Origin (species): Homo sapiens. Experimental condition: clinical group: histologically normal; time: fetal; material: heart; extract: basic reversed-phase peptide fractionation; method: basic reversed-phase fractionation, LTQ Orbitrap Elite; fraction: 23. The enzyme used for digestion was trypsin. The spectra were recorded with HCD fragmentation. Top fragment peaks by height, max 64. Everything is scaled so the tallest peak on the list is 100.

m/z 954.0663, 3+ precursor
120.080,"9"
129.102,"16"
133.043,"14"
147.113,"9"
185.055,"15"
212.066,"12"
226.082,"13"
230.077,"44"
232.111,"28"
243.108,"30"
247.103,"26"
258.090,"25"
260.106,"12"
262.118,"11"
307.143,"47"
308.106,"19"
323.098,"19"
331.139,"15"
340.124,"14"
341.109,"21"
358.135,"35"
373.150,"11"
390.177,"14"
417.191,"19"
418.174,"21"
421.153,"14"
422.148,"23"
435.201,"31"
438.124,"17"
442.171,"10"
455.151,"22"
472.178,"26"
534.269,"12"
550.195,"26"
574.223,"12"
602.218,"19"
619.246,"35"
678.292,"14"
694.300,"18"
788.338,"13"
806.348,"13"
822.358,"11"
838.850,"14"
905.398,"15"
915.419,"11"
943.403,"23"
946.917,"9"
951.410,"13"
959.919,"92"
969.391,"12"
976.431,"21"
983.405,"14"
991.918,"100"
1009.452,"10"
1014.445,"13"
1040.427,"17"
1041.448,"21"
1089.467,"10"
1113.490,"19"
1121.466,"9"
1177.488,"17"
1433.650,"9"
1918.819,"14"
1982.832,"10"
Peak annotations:
147.113,y1
307.143,y2
435.201,y3
534.269,y4
694.300,y5
822.358,y6
969.391,y7
1040.427,y8
1177.488,y9
1433.650,y11
1982.832,y15
991.918,y15 2+
1041.448,y16 2+
1121.466,y17 2+
230.077,b2
358.135,b3
472.178,b4
619.246,b5
129.102,y1-H2O
417.191,y3-H2O
418.174,y3-NH3
905.398,y7-CH4SO
976.431,y8-CH4SO
1113.490,y9-CH4SO
959.919,y15-CH4SO 2+
983.405,y15-NH3 2+
1009.452,y16-CH4SO 2+
1089.467,y17-CH4SO 2+
212.066,b2-H2O
340.124,b3-H2O
341.109,b3-NH3
455.151,b4-NH3
602.218,b5-NH3
232.111,int(C(cam)V-CO)
243.108,int(NQ)
258.090,int(PC(cam))
260.106,int(C(cam)V)
262.118,int(NF)
308.106,int(FC(cam))
390.177,int(QNF)
421.153,int(PC(cam)Y)
422.148,int(NFC(cam))
550.195,int(PC(cam)YE)
678.292,int(PC(cam)YEK)
806.348,int(PC(cam)YEKQ)
120.080,imm(F)
133.043,imm(C(cam))
Best candidate: DNQNFC(cam)VPC(cam)YEKQHAM(ox)QC(cam)VQC(cam)K
How sure: 99%
Precursor error: +4.0 ppm
Intensity explained: 81%
Cleavages seen: 16 of 21
From protein: Four and a half LIM domains protein 2 (FHL2, Q14192)
Residues: 145-166
Taxon: Homo sapiens
Stretches of unproven order: D1-N2, P8-E11, K12-Q13